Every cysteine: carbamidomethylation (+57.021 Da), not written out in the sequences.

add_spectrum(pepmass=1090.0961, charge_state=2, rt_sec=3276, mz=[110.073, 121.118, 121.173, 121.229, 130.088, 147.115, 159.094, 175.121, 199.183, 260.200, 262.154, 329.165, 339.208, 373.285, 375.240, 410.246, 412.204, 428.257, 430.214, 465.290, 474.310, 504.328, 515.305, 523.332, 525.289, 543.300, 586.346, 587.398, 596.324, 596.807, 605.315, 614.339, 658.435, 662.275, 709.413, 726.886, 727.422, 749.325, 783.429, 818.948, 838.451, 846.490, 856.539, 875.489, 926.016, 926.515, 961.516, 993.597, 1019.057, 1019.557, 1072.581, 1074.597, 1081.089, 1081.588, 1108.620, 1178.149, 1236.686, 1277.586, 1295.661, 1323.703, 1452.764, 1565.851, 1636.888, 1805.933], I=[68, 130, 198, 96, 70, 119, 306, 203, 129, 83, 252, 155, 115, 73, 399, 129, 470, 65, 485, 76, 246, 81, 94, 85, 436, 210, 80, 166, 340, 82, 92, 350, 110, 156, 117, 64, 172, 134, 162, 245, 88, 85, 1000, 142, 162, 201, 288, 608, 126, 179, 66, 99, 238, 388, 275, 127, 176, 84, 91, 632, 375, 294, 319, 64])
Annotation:
mz,ion
110.07,immonium H
159.09,immonium W
175.12,y(1)
262.15,y(2)
329.17,b(3)
375.24,y(3)
412.20,b(4)-H2O
430.21,b(4)
474.31,y(4)
515.31,a(5)
525.29,b(5)-H2O
543.30,b(5)
586.35,a(6)
587.40,y(5)
596.32,b(6)-H2O
614.34,b(6)
658.44,y(6)
709.41,b(7)-H2O
726.89,y(13)^2
727.42,b(7)
783.43,y(14)^2
818.95,y(15)^2
838.45,b(8)-H2O
856.54,y(8)
875.49,y(16)^2
926.02,y(17)^2
926.52,y(17)^2 13C
993.60,y(9)
1019.06,y(18)^2
1019.56,y(18)^2 13C
1081.09,precursor-H2O^2
1081.59,precursor-NH3^2
1108.62,y(10)
1236.69,y(11)
1452.76,y(13)
1565.85,y(14)
1636.89,y(15)
Assignment: AAWTIALESQDHPTALVLSR [99%]
Modifications: none; Molecular formula: C97H155N27O30; Monoisotopic mass: 2178.1433 Da; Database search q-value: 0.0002; Organism: Brochothrix thermosphacta; Order not shown by the fragments: E8-S9, P13-T14

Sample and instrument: Recorded for this sample: material: bacterial cells; medium: meat simulation medium; time: exponential growth phase. The sample was digested using trypsin. The peptide ions were fragmented by HCD; the mass spectrometer was Q Exactive HF-X.